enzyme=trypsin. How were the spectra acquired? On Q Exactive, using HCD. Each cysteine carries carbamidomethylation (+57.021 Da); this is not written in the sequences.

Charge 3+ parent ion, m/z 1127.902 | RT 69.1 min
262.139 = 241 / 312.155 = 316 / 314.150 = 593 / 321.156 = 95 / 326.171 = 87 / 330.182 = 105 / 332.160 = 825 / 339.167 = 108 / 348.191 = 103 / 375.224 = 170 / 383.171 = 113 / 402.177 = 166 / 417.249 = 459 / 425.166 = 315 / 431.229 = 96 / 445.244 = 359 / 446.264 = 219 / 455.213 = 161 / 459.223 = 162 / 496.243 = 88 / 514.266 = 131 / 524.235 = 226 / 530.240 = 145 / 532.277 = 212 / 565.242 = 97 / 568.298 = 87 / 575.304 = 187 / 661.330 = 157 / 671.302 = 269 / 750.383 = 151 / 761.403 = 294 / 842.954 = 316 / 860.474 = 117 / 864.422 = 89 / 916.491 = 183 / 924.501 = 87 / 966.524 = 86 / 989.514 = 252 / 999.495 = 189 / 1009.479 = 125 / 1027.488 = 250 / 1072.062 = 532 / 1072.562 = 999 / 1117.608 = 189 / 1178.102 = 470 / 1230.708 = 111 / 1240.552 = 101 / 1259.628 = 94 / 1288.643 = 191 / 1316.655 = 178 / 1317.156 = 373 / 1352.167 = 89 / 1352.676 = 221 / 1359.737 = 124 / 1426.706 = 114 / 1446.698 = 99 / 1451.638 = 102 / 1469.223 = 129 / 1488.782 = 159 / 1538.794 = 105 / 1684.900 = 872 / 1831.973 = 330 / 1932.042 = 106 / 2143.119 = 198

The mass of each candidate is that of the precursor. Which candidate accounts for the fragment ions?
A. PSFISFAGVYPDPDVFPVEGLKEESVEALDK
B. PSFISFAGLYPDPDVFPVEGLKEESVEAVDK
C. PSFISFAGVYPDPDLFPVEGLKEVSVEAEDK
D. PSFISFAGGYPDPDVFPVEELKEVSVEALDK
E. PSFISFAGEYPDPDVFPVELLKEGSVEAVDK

Final answer: D, PSFISFAGGYPDPDVFPVEELKEVSVEALDK.

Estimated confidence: very strong
Peak assignments:
262.14	y2+
312.16	internal PDV
314.15	b3-H2O+
326.17	internal PVE
330.18	internal SFI-H2O
332.16	b3+
348.19	internal SFI
375.22	y3+
417.25	a4+
425.17	internal PDPD
445.24	b4+
446.26	y4+
455.21	internal PVEE
459.22	internal PDVF
514.27	b5-H2O+
524.24	internal PDPDV
532.28	b5+
568.30	internal PVEEL
575.30	y5+
661.33	b6-H2O+
671.30	internal PDPDVF
750.38	b7+
761.40	y7+
842.95	y15++
860.47	y8+
864.42	b9+
916.49	y16++
989.51	y9+
999.50	a10+
1009.48	b10-H2O+
1027.49	b10+
1072.06	y19++
1072.56	y19++ 13C
1117.61	y10+
1178.10	y21++
1259.63	y22++
1316.66	y24++
1317.16	y24++ 13C
1352.17	y25++
1352.68	y25++ 13C
1359.74	y12+
1451.64	b14+
1469.22	y27++
1488.78	y13+
1684.90	y15+
1831.97	y16+
2143.12	y19+